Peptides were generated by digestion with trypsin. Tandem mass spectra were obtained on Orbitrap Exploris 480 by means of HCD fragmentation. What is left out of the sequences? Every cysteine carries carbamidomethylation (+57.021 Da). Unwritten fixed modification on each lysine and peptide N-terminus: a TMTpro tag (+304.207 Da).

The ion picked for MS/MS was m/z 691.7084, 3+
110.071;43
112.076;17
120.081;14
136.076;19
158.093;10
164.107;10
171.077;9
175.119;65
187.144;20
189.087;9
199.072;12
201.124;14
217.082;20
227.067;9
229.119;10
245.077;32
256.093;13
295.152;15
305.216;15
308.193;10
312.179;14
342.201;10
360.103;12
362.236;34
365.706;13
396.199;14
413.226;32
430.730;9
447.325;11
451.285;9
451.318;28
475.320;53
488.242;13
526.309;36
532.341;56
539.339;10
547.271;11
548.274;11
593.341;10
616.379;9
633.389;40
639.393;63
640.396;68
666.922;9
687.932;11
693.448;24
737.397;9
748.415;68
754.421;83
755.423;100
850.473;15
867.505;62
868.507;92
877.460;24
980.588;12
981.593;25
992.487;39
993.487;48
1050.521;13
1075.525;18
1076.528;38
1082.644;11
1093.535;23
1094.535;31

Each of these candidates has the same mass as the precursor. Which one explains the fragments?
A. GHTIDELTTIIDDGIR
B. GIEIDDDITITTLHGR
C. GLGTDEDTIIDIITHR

GLGTDEDTIIDIITHR, listed as C. How many b and y ions match? 3 for A, 3 for B and 16 for C.

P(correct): 99%
Peak annotations: 754.421 (y6), 748.415 (b5), 175.119 (y1), 639.393 (y5), 867.505 (y7), 532.341 (b3), 475.320 (b2), 993.487 (b7 13C), 110.071 (imm H), 633.389 (b4), 992.487 (b7), 526.309 (y4), 362.236 (b1), 245.077 (int DE), 413.226 (y3), 1094.535 (b8 13C), 877.460 (b6), 1093.535 (b8), 217.082 (int TD), 1075.525 (b8-H2O), 305.216 (intact tag), 850.473 (y7-NH3), 295.152 (y2-NH3), 312.179 (y2), 201.124 (int ID-CO), 396.199 (y3-NH3), 360.103 (int DED), 199.072 (int TD-H2O), 980.588 (y8), 447.325 (a2), 342.201 (int IID), 229.119 (int ID), 158.093 (y1-NH3), 227.067 (int DE-H2O), 737.397 (y6-NH3), 189.087 (int TD-CO)